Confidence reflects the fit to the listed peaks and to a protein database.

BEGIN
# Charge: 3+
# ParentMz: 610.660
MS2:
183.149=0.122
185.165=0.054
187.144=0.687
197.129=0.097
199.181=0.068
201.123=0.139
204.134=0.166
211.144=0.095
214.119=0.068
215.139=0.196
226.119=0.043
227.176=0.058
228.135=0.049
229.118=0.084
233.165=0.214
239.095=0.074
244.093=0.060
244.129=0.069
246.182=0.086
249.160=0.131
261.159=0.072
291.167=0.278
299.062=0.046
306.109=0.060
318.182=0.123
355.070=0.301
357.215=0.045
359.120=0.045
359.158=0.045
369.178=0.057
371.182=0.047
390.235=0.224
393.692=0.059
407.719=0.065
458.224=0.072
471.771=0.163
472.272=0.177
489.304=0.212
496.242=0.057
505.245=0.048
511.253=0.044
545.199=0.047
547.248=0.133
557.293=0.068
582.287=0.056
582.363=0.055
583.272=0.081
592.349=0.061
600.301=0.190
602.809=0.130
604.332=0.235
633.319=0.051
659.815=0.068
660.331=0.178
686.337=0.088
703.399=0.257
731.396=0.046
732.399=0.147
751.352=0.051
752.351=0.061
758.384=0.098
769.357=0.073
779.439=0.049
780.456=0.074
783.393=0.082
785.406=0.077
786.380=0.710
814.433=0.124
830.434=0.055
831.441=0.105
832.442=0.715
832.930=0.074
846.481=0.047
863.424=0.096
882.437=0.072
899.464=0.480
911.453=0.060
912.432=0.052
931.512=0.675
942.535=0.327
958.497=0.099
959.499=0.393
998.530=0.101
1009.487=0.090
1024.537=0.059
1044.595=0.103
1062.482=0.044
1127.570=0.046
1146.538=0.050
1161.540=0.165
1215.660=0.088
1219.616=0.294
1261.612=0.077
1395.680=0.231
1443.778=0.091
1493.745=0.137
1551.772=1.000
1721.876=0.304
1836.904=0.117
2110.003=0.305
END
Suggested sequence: KLDDQWLVEVDDKVK
Confidence in the match: 98%
Molecular formula: C82H132N20O27; Bond coverage: 9 of 14; Neutral mass: 1828.958 Da
Marked peaks: y2 at 246.182; y4 at 489.304; y5 at 604.332; y6 at 703.399; y7 at 832.442; y8 at 931.512; y9 at 1044.595; b3 at 357.215; b5 at 600.301; b6 at 786.380; b6^2+ at 393.692; b7 at 899.464; b8 at 998.530; b9 at 1127.570; y7-H2O at 814.433; y7-H2O^2+ at 407.719; b5-H2O at 582.287; b5-NH3 at 583.272; b6-NH3 at 769.357; b7-NH3 at 882.437; a6 at 758.384; int. DDQ at 359.120; int. DDK at 359.158; int. VDDK at 458.224; int. DDQW at 545.199

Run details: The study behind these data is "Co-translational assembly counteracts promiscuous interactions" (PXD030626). Origin (species): Saccharomyces cerevisiae. The peptides come from proteins digested with trypsin. The mass spectrometer was Orbitrap Fusion Lumos. Fragment m/z values are singly charged equivalents where a charge could be assigned, and as recorded otherwise.